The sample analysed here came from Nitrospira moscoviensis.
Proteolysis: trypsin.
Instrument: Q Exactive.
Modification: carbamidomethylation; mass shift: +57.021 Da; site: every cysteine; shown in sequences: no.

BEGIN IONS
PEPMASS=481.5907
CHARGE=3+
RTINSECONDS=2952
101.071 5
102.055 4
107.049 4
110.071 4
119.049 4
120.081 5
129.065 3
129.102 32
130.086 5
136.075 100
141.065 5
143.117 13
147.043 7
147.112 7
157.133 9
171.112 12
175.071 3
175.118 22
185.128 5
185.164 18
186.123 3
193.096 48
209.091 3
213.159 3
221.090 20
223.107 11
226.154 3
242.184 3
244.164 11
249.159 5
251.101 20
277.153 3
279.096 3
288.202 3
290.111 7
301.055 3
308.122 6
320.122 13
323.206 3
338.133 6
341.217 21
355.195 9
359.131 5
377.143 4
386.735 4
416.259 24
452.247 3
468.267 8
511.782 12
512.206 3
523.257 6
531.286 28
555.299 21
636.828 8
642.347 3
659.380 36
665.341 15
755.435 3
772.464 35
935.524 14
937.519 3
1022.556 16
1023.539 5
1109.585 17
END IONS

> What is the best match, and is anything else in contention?
IGYSSYLKDQIR, 99%

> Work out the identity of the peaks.
136.075,Y immonium
193.096,internal-GY-CO
659.380,y5
772.464,y6
531.286,y4
416.259,y3
175.118,y1
555.299,y9++
221.090,internal-GY
251.101,internal-YS
1109.585,y9
1022.556,y8
665.341,y11++
935.524,y7
320.122,internal-YSS-H2O
143.117,a2
171.112,b2
511.782,y8++
223.107,internal-YS-CO
636.828,y10++
468.267,y7++
290.111,internal-GYS-H2O
338.133,internal-YSS
308.122,internal-GYS
249.159,internal-YL-CO
101.071,Q immonium
386.735,y6++
288.202,y2
242.184,internal-LK
755.435,y6-NH3
175.071,internal-SS
277.153,internal-YL
642.347,y5-NH3

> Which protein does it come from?
Uncharacterized protein (NITMOv2_4858, A0A0K2GJV9), residues 55 to 66.

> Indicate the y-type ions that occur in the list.
y1, y2, y3, y4, y5, y6, y7, y8, y9, y10 and y11.